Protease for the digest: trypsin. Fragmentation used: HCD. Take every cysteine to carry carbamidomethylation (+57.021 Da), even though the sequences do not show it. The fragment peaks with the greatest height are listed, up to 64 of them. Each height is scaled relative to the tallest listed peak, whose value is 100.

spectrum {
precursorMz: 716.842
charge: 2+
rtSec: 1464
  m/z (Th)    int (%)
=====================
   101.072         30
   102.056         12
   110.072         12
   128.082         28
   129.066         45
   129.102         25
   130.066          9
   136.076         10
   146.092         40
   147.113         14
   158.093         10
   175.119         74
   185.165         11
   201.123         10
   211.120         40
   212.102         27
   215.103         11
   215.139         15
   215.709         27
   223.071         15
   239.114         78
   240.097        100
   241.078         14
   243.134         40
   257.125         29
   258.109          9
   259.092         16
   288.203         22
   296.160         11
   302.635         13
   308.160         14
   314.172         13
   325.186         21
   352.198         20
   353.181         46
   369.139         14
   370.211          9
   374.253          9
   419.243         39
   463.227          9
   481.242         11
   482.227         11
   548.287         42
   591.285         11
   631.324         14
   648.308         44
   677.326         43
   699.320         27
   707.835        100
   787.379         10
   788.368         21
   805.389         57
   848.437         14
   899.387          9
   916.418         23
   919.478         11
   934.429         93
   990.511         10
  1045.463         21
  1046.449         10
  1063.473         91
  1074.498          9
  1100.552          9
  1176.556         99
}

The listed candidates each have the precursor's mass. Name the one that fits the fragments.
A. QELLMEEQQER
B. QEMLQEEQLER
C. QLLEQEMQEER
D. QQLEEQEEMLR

QQLEEQEEMLR, candidate D. The b and y ions that match come to 2 for A, 2 for B, 1 for C and 11 for D.

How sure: 0.99
Fragment assignments: 707.835 precursor-H2O++; 240.097 b2-NH3; 1176.556 y9; 934.429 y7; 1063.473 y8; 239.114 b2-H2O; 175.119 y1; 805.389 y6; 353.181 b3-NH3; 677.326 y5; 548.287 y4; 243.134 int(LE); 419.243 y3; 101.072 a1; 257.125 b2; 916.418 y7-H2O; 288.203 y2; 788.368 y6-NH3; 1045.463 y8-H2O; 352.198 b3-H2O; 259.092 int(EE); 215.139 int(LE-CO); 102.056 imm E; 481.242 b4-H2O; 482.227 b4-NH3; 787.379 y6-H2O; 158.093 y1-NH3; 1046.449 y8-NH3; 370.211 b3; 258.109 int(EQ)